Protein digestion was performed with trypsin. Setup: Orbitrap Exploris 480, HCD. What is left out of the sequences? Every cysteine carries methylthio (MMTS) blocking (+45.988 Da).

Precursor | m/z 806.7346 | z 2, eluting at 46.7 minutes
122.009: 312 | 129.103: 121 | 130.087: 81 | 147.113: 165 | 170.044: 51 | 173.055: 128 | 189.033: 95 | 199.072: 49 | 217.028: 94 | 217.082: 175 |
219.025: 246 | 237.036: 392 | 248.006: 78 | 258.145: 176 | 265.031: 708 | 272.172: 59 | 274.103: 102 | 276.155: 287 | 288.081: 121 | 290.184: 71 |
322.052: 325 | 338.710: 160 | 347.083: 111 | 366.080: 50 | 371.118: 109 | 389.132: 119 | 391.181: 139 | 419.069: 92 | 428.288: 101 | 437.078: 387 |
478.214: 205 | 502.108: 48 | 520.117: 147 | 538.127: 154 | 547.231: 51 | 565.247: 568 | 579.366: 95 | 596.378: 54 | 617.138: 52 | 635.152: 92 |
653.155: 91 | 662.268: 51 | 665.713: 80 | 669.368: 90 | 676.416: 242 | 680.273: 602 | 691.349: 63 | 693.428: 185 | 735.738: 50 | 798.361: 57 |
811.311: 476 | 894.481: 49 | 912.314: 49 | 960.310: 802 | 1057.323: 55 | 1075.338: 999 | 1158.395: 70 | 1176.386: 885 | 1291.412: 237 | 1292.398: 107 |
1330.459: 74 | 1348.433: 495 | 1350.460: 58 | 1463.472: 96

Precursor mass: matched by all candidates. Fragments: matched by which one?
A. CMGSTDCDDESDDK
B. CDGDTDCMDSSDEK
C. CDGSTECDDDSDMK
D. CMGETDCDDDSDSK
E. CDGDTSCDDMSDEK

Option B: CDGDTDCMDSSDEK. The b and y ions that match come to 2 for A, 18 for B, 6 for C, 2 for D and 13 for E.

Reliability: confident, 99%
Fragment annotation: 1075.338 [y9], 1176.386 [y10], 960.310 [y8], 265.031 [b2], 680.273 [y6], 565.247 [y5], 1348.433 [y12], 811.311 [y7], 237.036 [a2], 437.078 [b4], 322.052 [b3], 122.009 [a1], 276.155 [y2], 1291.412 [y11], 478.214 [y4], 258.145 [y2-H2O], 217.082 [int(DT)], 147.113 [y1], 538.127 [b5], 520.117 [b5-H2O], 391.181 [y3], 173.055 [int(DG)], 129.103 [y1-H2O], 288.081 [int(DGD)], 389.132 [int(DGDT)], 274.103 [int(GDT)], 1463.472 [y13], 419.069 [b4-H2O], 653.155 [b6], 130.087 [y1-NH3], 665.713 [y12-H2O 2+], 1057.323 [y9-H2O], 547.231 [y5-H2O], 662.268 [y6-H2O], 366.080 [int(TDC)], 199.072 [int(DT-H2O)]